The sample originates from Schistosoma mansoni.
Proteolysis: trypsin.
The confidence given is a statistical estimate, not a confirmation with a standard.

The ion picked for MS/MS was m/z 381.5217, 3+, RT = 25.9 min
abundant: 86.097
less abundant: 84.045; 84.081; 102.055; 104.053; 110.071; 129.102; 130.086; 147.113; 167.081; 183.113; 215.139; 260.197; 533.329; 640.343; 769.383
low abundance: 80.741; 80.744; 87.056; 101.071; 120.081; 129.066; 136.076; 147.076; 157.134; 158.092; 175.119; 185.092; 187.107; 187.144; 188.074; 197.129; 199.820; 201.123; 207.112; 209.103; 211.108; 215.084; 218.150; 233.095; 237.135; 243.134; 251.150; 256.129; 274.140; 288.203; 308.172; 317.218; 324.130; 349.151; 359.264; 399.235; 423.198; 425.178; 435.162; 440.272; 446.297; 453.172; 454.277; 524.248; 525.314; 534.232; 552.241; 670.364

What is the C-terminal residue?
K, that is, lysine.

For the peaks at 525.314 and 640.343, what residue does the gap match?
The separation is 115.029, consistent with aspartate (D) at residue mass 115.027.

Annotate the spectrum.
immonium E-H2O: 84.045
immonium K-NH3: 84.081
immonium L/I: 86.097
immonium E: 102.055
immonium M: 104.053
immonium H: 110.071
y_1-H2O: 129.102
y_1-NH3: 130.086
y_1: 147.113
y_2-NH3: 201.123
internal AH: 209.103
a_2: 215.139
y_2: 218.150
internal HV: 237.135
b_2: 243.134
internal AHV: 308.172
y_3: 317.218
internal DAH: 324.130
internal DAHV: 423.198
internal EDAH: 453.172
y_4: 454.277
y_5: 525.314
y_6: 640.343
y_7: 769.383

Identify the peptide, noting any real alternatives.
LEMEDAHVAK
Estimated confidence: 99%

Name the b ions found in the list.
b2.